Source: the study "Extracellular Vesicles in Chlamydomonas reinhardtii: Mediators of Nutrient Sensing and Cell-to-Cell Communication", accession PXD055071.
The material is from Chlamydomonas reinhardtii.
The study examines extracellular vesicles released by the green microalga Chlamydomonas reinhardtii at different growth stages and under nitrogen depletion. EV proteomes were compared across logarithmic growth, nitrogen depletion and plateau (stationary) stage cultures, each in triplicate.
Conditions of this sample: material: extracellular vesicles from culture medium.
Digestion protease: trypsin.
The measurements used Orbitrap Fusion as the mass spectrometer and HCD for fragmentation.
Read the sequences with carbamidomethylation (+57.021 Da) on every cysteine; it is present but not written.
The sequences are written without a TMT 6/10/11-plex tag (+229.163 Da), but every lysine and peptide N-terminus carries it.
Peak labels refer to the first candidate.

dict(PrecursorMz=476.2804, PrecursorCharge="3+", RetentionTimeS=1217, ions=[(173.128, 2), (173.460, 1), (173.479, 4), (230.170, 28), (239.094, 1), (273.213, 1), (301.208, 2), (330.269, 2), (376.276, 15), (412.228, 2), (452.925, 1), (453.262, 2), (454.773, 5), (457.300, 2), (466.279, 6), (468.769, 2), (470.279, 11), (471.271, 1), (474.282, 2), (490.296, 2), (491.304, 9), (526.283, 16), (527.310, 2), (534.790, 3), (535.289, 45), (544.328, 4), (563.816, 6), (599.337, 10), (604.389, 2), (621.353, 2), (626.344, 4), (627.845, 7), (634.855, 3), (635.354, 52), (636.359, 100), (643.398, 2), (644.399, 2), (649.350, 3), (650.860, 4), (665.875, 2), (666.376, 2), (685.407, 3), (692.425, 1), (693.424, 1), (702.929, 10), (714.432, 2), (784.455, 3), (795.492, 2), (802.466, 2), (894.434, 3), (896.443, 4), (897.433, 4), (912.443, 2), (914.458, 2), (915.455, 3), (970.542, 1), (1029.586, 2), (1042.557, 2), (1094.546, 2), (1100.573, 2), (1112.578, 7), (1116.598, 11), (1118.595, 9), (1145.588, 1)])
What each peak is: none made
Best candidate: not identified